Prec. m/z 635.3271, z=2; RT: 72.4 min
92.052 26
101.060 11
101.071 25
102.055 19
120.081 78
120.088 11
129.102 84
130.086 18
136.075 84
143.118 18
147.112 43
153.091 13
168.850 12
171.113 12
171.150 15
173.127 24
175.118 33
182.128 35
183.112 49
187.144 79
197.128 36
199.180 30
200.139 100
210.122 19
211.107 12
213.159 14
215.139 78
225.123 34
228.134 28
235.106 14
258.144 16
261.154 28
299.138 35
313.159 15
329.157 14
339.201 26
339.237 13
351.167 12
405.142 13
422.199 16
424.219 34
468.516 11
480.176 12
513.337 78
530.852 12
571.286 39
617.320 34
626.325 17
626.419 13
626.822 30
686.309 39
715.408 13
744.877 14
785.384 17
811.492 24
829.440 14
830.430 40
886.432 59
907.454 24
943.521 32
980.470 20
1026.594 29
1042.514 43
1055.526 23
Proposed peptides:
1. QVGVTVDFYGGK: 99%
Explained intensity: 42%; Backbone bonds with an ion: 8 of 11; Precursor neutral mass: 1268.640 Da; Cleavage: one end was not made by the enzyme
Assigned peaks: 101.07 (a1), 120.08 (imm F), 129.10 (y1-H2O), 130.09 (y1-NH3), 136.08 (imm Y), 147.11 (y1), 200.14 (a2), 210.12 (b2-H2O), 211.11 (b2-NH3), 228.13 (b2), 258.14 (int. GVT), 261.15 (y3), 424.22 (y4), 571.29 (y5), 626.33 (p-H2O++), 626.82 (p-NH3++), 686.31 (y6), 785.38 (y7), 886.43 (y8), 1042.51 (y10)

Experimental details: Sample conditions: organism: bacterioplankton community (unclassified bacteria); material: seawater, 0.2-3 µm filter fraction (free-living bacteria); setting: coastal North Sea, 1 m depth, spring phytoplankton bloom; time: sampling day 7; time of day: 9 pm (late); fraction: gel slice 20. Proteolytic enzyme: trypsin. Fragmentation: HCD; instrument: Q Exactive.